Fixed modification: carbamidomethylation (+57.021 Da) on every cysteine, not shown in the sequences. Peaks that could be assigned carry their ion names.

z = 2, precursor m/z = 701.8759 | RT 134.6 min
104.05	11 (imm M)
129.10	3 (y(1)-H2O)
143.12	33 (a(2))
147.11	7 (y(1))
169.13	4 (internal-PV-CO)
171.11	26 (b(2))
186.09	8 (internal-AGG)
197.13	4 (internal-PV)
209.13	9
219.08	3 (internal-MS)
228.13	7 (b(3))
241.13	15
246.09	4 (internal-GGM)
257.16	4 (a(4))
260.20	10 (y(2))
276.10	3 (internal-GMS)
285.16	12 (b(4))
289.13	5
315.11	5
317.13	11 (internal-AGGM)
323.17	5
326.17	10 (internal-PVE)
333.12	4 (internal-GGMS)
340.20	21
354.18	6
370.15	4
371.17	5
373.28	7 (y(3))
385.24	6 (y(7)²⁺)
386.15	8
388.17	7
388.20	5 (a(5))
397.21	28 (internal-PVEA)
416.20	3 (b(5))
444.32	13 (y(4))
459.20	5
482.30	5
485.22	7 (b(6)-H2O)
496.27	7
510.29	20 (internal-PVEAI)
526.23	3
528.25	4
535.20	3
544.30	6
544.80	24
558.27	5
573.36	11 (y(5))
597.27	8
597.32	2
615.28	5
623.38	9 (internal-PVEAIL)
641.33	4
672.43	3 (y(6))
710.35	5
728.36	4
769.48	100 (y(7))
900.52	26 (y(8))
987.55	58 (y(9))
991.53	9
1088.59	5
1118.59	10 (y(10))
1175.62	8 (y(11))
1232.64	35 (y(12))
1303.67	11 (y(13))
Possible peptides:
1) VAGGMSMPVEAILK, 99%
Mods: none; Molecular formula: C61H107N15O18S2; Precursor mass error: +0.9 ppm; Matched intensity: 73%; Bonds covered: 13 of 13; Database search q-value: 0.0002; Stretches of unproven order: none

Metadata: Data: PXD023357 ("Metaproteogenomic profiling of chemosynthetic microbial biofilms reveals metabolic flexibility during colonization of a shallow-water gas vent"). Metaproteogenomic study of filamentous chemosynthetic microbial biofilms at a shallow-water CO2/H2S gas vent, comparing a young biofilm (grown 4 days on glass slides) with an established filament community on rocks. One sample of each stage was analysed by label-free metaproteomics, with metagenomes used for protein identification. Experimental condition: organism: microbial mat metagenome (Epsilon- and Gammaproteobacteria); material: filamentous microbial biofilm; setting: shallow-water marine gas vent, about 3 m depth; extract: total protein, Laemmli buffer and urea, in-gel trypsin digest; method: label-free nanoLC-MS/MS, C18, Q Exactive HF, data-dependent acquisition. Digested with trypsin.